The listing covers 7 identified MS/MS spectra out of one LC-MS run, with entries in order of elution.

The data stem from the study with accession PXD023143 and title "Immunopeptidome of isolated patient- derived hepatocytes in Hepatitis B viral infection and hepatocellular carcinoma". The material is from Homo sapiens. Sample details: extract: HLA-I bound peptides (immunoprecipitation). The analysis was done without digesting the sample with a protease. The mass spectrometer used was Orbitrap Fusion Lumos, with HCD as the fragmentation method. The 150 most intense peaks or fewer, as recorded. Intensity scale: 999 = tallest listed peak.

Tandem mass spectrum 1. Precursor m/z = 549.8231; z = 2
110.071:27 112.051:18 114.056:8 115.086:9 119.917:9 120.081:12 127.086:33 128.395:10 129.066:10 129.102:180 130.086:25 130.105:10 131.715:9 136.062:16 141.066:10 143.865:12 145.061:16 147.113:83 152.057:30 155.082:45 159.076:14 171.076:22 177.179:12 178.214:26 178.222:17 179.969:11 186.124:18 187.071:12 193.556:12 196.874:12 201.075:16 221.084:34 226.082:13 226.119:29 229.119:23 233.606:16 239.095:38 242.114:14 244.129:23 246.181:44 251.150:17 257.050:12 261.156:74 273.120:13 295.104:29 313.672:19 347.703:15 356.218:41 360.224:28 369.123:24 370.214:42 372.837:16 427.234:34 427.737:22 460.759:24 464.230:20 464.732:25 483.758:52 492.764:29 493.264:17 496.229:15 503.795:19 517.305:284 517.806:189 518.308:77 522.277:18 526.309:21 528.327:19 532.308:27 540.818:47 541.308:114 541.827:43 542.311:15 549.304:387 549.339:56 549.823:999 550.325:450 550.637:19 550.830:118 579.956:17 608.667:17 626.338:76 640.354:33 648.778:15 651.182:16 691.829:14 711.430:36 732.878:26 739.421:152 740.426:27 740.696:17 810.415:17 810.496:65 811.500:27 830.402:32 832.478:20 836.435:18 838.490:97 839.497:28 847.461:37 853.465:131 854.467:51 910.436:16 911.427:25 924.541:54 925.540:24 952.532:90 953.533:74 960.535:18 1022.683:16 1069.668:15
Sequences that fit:
#1 QRIQNVNVK | very likely, 95%
Elemental formula: C46H83N17O14 | Bond coverage: 5 of 8 | From protein: Protein ELYS (AHCTF1, Q8WYP5)
Assignments:
549.823 → prec 2+
550.325 → prec 2+ isotope
129.102 → y1-H2O
739.421 → b6
853.465 → b7
550.830 → prec 2+ 2nd isotope
541.308 → prec-NH3 2+
952.532 → b8
147.113 → y1
953.533 → b8 isotope
924.541 → a8
854.467 → b7 isotope
540.818 → prec-H2O 2+
246.181 → y2
370.214 → b6 2+
711.430 → a6
427.234 → b7 2+
640.354 → b5
360.224 → y3
740.426 → b6 isotope
130.086 → y1-NH3
925.540 → a8 isotope
427.737 → b7 2+ isotope
526.309 → b4
836.435 → b7-NH3
130.105 → y1-H2O isotope

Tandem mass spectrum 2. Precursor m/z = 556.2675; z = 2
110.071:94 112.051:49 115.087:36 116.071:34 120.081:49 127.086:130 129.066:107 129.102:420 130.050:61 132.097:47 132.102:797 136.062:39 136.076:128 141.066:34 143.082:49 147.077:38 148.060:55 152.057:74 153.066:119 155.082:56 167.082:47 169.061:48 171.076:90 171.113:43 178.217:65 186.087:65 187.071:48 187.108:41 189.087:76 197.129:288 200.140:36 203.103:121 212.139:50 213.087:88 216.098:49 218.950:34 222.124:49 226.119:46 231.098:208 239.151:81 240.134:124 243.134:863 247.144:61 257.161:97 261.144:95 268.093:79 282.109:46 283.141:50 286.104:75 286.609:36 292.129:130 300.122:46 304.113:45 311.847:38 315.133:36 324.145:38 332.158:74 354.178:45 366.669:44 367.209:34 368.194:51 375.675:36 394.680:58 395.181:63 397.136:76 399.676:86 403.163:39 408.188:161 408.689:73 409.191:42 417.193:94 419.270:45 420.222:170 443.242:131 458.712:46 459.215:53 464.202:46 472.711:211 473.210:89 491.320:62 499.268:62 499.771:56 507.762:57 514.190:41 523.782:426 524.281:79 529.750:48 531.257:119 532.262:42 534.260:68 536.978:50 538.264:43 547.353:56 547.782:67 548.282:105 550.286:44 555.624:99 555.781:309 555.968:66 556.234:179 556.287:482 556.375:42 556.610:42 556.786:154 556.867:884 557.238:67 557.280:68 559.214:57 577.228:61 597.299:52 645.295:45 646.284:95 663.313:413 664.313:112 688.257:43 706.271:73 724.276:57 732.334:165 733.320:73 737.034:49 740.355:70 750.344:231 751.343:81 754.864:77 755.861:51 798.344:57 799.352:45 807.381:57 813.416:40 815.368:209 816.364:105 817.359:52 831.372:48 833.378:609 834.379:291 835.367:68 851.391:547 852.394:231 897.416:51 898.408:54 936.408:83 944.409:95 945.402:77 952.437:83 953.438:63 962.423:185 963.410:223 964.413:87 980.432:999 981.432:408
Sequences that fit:
#1 KQYQDSTEI | near certain, 99%
Elemental formula: C47H74N12O19 | Bond coverage: 7 of 8 | From protein: Centrosomal protein of 120 kDa (CEP120, Q8N960)
Assignments:
980.432 → b8
243.134 → y2-H2O
132.102 → y1
833.378 → b7-H2O
851.391 → b7
663.313 → b5
981.432 → b8 isotope
834.379 → b7-H2O isotope
852.394 → b7 isotope
750.344 → b6
963.410 → b8-NH3
231.098 → int TE
962.423 → b8-H2O
420.222 → b3
732.334 → b6-H2O
292.129 → int QY
136.076 → Y immonium
240.134 → b2-NH3
203.103 → int TE-CO
531.257 → b4-NH3
664.313 → b5 isotope
548.282 → b4
257.161 → b2
261.144 → y2
646.284 → b5-NH3
417.193 → b7-H2O 2+
171.076 → int ST-H2O
213.087 → int TE-H2O
964.413 → b8-NH3 isotope
952.437 → a8
239.151 → b2-H2O
751.343 → b6 isotope
189.087 → int ST
286.104 → int DST-H2O
332.158 → b5 2+
733.320 → b6-NH3
953.438 → a8 isotope
304.113 → int DST
645.295 → b5-H2O
366.669 → b6-H2O 2+
532.262 → b4-NH3 isotope
375.675 → b6 2+

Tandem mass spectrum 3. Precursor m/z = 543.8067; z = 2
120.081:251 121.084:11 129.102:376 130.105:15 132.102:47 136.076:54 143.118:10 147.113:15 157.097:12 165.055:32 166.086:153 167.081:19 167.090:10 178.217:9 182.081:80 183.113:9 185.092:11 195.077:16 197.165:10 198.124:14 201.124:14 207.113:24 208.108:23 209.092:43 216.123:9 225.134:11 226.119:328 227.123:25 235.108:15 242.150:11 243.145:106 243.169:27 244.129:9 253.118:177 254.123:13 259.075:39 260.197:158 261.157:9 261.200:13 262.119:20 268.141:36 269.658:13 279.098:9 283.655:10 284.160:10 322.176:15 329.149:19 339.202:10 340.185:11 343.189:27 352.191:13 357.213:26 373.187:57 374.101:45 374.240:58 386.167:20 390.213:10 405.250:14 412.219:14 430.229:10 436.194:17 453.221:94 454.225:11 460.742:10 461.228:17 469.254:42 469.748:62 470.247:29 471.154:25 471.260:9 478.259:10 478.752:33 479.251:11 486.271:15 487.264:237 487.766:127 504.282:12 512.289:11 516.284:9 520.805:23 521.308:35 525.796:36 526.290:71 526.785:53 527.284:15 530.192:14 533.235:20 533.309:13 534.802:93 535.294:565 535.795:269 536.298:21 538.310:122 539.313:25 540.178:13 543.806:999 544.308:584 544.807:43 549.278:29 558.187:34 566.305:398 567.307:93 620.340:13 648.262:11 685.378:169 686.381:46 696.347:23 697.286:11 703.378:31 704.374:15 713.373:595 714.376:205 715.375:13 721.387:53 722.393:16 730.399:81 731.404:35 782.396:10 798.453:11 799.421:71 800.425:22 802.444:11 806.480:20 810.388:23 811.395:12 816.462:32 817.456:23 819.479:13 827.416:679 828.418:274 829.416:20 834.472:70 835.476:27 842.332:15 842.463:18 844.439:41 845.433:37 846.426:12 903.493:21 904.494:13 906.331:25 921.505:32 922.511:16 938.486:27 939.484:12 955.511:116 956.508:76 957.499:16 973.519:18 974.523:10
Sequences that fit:
#1 [Gln->pyro-Glu]-QRANLFNKL | near certain, 99%
Elemental formula: C49H79N15O13 | Bond coverage: 6 of 8 | From protein: Apolipoprotein B-100 (APOB, P04114)
Assignments:
543.806 → prec 2+
827.416 → b7
713.373 → b6
544.308 → prec 2+ isotope
535.294 → prec-NH3 2+
566.305 → b5
828.418 → b7 isotope
535.795 → prec-NH3 2+ isotope
120.081 → F immonium
714.376 → b6 isotope
685.378 → a6
260.197 → y2
538.310 → a5
955.511 → b8
243.145 → int NK
453.221 → b4
534.802 → prec-H2O 2+
567.307 → b5 isotope
956.508 → b8 isotope
799.421 → a7
469.748 → b8-NH3 2+
374.240 → y3
132.102 → y1
686.381 → a6 isotope
544.807 → prec 2+ 2nd isotope
469.254 → b8-H2O 2+
268.141 → b2
521.308 → y4
470.247 → b8-NH3 2+ isotope
549.278 → b5-NH3
243.169 → y2-NH3
938.486 → b8-NH3
357.213 → y3-NH3
539.313 → a5 isotope
696.347 → b6-NH3
810.388 → b7-NH3
800.425 → a7 isotope
536.298 → prec-NH3 2+ 2nd isotope
262.119 → int FN
829.416 → b7 2nd isotope
436.194 → b4-NH3
819.479 → y7
261.200 → y2 isotope
715.375 → b6 2nd isotope
811.395 → b7-NH3 isotope
939.484 → b8-NH3 isotope
504.282 → y4-NH3
454.225 → b4 isotope
802.444 → y7-NH3
121.084 → F immonium isotope
283.655 → b5 2+
390.213 → int FNK
478.259 → b8 2+
261.157 → y4 2+
Likely interfering peptide: KYLQSTISF (2+, m/z 543.80): y1 166.086, y2 253.118, b3 405.250, b4 533.309, b5 620.340, b6 721.387, b7 834.472, b8 921.505

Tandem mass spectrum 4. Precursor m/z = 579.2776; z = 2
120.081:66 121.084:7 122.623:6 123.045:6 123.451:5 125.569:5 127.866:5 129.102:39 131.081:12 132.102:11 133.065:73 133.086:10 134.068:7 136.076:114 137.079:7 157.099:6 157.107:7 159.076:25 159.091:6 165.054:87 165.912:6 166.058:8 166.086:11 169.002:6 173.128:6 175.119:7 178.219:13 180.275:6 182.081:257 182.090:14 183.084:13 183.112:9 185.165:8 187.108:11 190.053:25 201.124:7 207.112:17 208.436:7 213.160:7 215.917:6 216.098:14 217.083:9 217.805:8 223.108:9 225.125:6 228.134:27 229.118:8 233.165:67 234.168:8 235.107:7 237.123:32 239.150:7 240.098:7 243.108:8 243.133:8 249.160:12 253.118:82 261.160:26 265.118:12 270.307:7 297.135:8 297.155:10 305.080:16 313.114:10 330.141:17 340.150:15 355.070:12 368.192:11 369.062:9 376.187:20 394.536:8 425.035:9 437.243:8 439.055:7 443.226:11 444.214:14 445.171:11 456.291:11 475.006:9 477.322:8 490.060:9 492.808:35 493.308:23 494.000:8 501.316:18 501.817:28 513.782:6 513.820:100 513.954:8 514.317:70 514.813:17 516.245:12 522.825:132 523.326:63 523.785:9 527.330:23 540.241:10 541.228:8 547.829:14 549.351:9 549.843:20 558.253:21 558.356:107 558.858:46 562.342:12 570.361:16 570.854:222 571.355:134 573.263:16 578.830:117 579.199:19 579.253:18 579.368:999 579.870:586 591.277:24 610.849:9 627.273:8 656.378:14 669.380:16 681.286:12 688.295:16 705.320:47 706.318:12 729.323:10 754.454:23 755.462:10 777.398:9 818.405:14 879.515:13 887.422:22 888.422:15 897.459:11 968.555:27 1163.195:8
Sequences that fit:
#1 FLDSQNLSAY | near certain, 99%
Elemental formula: C52H76N12O18 | Bond coverage: 7 of 9 | From protein: Dipeptidyl peptidase 3 (DPP3, Q9NY33)
Assignments:
182.081 → y1
136.076 → Y immonium
253.118 → y2
233.165 → a2
120.081 → F immonium
705.320 → b6
261.160 → b2
591.277 → b5
887.422 → b8-H2O
376.187 → b3
330.141 → int SQN
688.295 → b6-NH3
573.263 → b5-H2O
888.422 → b8-H2O isotope
340.150 → y3
818.405 → b7
183.084 → y1 isotope
706.318 → b6 isotope
445.171 → int DSQN
443.226 → int SQNL
234.168 → a2 isotope
121.084 → F immonium isotope
137.079 → Y immonium isotope
235.107 → y2-H2O

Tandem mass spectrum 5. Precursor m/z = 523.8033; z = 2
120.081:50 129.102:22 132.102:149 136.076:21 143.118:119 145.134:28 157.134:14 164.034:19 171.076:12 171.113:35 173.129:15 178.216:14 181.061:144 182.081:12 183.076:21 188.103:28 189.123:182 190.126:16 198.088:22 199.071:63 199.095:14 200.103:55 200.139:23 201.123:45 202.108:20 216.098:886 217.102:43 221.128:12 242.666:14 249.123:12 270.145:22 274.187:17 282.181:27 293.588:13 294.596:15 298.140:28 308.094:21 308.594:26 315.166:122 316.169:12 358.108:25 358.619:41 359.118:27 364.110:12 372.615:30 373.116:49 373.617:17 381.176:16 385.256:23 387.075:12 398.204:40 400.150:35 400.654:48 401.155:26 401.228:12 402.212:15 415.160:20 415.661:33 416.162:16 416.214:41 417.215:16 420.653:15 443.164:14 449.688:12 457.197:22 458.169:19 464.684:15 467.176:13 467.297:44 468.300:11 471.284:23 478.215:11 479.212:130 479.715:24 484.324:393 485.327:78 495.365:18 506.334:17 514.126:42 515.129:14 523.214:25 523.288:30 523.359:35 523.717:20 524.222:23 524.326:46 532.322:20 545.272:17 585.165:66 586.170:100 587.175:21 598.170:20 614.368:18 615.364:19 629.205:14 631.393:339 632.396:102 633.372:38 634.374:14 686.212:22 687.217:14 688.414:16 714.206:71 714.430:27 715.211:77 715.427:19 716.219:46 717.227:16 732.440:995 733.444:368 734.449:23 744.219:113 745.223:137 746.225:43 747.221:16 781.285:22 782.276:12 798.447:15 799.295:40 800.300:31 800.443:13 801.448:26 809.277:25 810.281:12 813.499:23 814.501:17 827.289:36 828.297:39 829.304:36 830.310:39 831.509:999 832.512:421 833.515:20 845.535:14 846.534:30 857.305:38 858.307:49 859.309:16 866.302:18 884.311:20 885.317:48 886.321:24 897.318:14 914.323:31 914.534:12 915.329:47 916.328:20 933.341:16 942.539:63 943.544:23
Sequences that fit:
#1 SQVTFPIRV | near certain, 99%
Elemental formula: C48H79N13O13 | Bond coverage: 5 of 8 | From protein: Dedicator of cytokinesis protein 8 (DOCK8, Q8NF50)
Assignments:
831.509 → y7
732.440 → y6
216.098 → b2
832.512 → y7 isotope
484.324 → y4
733.444 → y6 isotope
631.393 → y5
315.166 → b3
632.396 → y5 isotope
485.327 → y4 isotope
942.539 → y8-NH3
199.071 → b2-NH3
120.081 → F immonium
201.123 → int VT
467.297 → y4-NH3
217.102 → b2 isotope
416.214 → b4
398.204 → b4-H2O
188.103 → a2
298.140 → b3-NH3
714.430 → y6-H2O
734.449 → y6 2nd isotope
471.284 → y8-H2O 2+
943.544 → y8-NH3 isotope
813.499 → y7-H2O
198.088 → b2-H2O
833.515 → y7 2nd isotope
715.427 → y6-H2O isotope
614.368 → y5-NH3
274.187 → y2
814.501 → y7-H2O isotope
545.272 → b5-H2O
417.215 → b4 isotope
173.129 → int VT-CO
242.666 → y4 2+
221.128 → int TF-CO
249.123 → int TF
316.169 → b3 isotope
468.300 → y4-NH3 isotope

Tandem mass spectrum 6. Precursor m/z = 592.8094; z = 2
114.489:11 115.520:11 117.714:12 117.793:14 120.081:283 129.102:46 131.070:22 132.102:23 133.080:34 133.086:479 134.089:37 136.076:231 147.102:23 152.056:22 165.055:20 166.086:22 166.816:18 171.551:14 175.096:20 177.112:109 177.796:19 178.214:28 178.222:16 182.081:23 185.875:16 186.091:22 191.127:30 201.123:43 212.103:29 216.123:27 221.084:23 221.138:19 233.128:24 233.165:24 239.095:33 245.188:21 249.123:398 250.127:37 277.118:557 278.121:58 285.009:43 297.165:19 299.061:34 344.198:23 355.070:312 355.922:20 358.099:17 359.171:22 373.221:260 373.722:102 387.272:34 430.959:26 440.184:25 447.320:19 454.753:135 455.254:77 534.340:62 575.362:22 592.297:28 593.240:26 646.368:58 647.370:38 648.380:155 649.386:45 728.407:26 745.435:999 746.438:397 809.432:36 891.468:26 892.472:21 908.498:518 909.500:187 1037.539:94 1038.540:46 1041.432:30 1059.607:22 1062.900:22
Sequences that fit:
#1 FEYPNFIRV | near certain, 99%
Elemental formula: C58H81N13O14 | Bond coverage: 6 of 8 | From protein: Tyrosine aminotransferase (TAT, P17735)
Assignments:
745.435 → y6
277.118 → b2
908.498 → y7
249.123 → a2
746.438 → y6 isotope
120.081 → F immonium
373.221 → y6 2+
136.076 → Y immonium
909.500 → y7 isotope
648.380 → y5
454.753 → y7 2+
373.722 → y6 2+ isotope
1037.539 → y8
455.254 → y7 2+ isotope
534.340 → y4
278.121 → b2 isotope
1038.540 → y8 isotope
649.386 → y5 isotope
250.127 → a2 isotope
387.272 → y3
212.103 → int PN
728.407 → y6-NH3
891.468 → y7-NH3
440.184 → b3
359.171 → int PNF
892.472 → y7-NH3 isotope

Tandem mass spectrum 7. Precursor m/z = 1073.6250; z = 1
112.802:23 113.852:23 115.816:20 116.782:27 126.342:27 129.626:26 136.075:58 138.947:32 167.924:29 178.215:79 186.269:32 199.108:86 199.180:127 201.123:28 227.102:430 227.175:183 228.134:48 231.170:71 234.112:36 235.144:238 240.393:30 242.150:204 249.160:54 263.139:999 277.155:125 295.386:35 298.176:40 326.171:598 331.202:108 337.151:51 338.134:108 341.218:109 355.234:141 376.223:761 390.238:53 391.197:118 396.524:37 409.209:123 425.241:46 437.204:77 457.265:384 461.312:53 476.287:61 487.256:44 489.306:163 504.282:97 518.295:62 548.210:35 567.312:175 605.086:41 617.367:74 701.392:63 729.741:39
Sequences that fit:
#1 VYILQPEVI | near certain, 98%
Elemental formula: C52H84N10O14 | Bond coverage: 5 of 8 | From protein: Ciliogenesis and planar polarity effector 1 (CPLANE1, Q9H799)
Assignments:
263.139 → b2
376.223 → b3
326.171 → int PEV
227.102 → int PE
457.265 → y4
235.144 → a2
242.150 → int LQ
227.175 → int IL
567.312 → y5-H2O
489.306 → b4
355.234 → int ILQ
199.180 → int IL-CO
277.155 → int YI
199.108 → int PE-CO
617.367 → b5
231.170 → y2
518.295 → int YILQ
136.075 → Y immonium
249.160 → int YI-CO
390.238 → int YIL
461.312 → a4